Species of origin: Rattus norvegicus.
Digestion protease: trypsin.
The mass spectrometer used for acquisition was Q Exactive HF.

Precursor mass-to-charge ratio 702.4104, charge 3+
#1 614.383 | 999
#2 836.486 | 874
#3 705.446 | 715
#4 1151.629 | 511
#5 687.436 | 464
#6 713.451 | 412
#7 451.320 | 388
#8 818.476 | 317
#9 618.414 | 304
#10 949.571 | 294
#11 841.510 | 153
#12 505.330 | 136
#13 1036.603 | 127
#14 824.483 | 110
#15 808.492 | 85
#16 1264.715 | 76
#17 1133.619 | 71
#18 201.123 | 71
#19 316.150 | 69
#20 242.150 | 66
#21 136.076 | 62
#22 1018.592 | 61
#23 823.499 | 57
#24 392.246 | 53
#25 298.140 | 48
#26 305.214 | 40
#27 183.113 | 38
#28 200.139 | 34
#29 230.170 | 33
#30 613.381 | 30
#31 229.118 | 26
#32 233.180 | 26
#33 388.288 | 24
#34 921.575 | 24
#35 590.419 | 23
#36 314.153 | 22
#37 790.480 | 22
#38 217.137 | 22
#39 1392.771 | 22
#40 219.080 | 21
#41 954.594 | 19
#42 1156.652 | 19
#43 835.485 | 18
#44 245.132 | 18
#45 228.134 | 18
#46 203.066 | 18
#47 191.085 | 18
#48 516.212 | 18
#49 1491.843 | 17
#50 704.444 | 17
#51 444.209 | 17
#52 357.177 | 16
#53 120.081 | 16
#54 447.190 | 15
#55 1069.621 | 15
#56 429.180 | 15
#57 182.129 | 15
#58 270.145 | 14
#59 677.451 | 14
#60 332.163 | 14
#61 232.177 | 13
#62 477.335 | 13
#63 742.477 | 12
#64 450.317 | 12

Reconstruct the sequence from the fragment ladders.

In neutral form, the 3+ precursor at m/z 702.4104 has a mass of 2104.209 Da.

y ladder from the C-terminus, baseline water + proton = 19.018:
y1 451.320: +432.302 = K(+304.21)
y2 614.383: +163.063 = Y
y3 713.451: +99.068 = V
y4 841.510: +128.059 = Q
y5 954.594: +113.084 = L/I
y6 1069.621: +115.027 = D
y7 1156.652: +87.031 = S
MH+ - last y ion: 948.56 = an unresolved gap

b series, N-terminal end first, starting from the mass of a proton (1.007):
b1 392.246: +391.239 = S with the terminal +304.21
b2 505.330: +113.084 = L/I
b3 618.414: +113.084 = L/I
b4 705.446: +87.032 = S
b5 836.486: +131.040 = M
b6 949.571: +113.085 = L/I
b7 1036.603: +87.032 = S
b8 1151.629: +115.026 = D
b9 1264.715: +113.086 = L/I
b10 1392.771: +128.056 = Q
b11 1491.843: +99.072 = V
Delta mass, final b ion to full peptide (MH+ minus water): 595.36 = a gap (could be K(+304.21) + Y, in either order)

Result: (tmtpro)-SLLSMLSDLQVYK(tmtpro), 2104.210 Da (calculated). Telling L from I takes more than these masses.

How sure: 99%
Ions assigned:
136.076: Y immonium
183.113: int(LS-H2O)
191.085: int(SM-CO)
200.139: int(QV-CO)
201.123: int(LS)
203.066: int(SD)
217.137: int(ML-CO)
219.080: int(SM)
228.134: int(QV)
229.118: int(DL)
242.150: int(LQ)
245.132: int(ML)
298.140: int(LSD-H2O)
305.214: whole tag
314.153: int(LSM-H2O)
316.150: int(LSD)
332.163: int(LSM)
357.177: int(DLQ)
392.246: b1
444.209: int(SDLQ)
447.190: int(MLSD)
451.320: y1
477.335: a2
505.330: b2
590.419: a3
614.383: y2
618.414: b3
677.451: a4
687.436: b4-H2O
705.446: b4
713.451: y3
808.492: a5
818.476: b5-H2O
823.499: y4-H2O
824.483: y4-NH3
836.486: b5
841.510: y4
921.575: a6
949.571: b6
954.594: y5
1018.592: b7-H2O
1036.603: b7
1069.621: y6
1133.619: b8-H2O
1151.629: b8
1156.652: y7
1264.715: b9
1392.771: b10
1491.843: b11